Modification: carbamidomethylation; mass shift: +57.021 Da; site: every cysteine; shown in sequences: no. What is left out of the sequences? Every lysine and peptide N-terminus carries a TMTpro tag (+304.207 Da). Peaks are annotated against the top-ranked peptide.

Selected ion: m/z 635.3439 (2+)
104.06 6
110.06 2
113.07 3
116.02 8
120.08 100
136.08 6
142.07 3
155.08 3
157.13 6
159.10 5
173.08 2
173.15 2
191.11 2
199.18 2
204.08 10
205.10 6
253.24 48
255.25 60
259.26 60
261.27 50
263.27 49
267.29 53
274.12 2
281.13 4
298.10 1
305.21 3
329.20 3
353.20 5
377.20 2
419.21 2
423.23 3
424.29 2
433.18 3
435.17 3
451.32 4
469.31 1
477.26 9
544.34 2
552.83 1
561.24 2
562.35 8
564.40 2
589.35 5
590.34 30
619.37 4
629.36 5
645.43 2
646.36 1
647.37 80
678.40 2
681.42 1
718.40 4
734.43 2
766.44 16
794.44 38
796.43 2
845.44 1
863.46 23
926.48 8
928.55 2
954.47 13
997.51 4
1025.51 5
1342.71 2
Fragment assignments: b2 +DG 477.26; b3 +L 590.34; b4 +G 647.37; b5 +F 794.44; b6 +C 954.47; b7 +A 1025.51; b4-H2O 629.36; a3 562.35; a4 619.37; a5 766.44; a6 926.48; a7 997.51; imm(F) 120.08; intact tag 305.21
Assignment: DGLGFCALI
Estimated confidence: highly likely
Mods: only the fixed ones; Chemical formula: C51[13C]7H93N11[15N]2O16S; Theoretical neutral mass: 1268.6759 Da; Share of listed intensity explained: 40%; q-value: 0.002; Observed mass: 1268.673 Da; Cleavage: one end was not made by the enzyme; Order taken from the database: D1-G2

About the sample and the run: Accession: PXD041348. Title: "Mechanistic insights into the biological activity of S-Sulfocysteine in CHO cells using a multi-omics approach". The sample derives from Cricetulus griseus. Recorded for this sample: run type: fraction series; strain: CHO-K1 GS; material: cells; extract: tryptic peptides, high pH reversed-phase fraction; fraction: fraction 3. The digest was prepared with trypsin. Instrument of acquisition: timsTOF Pro.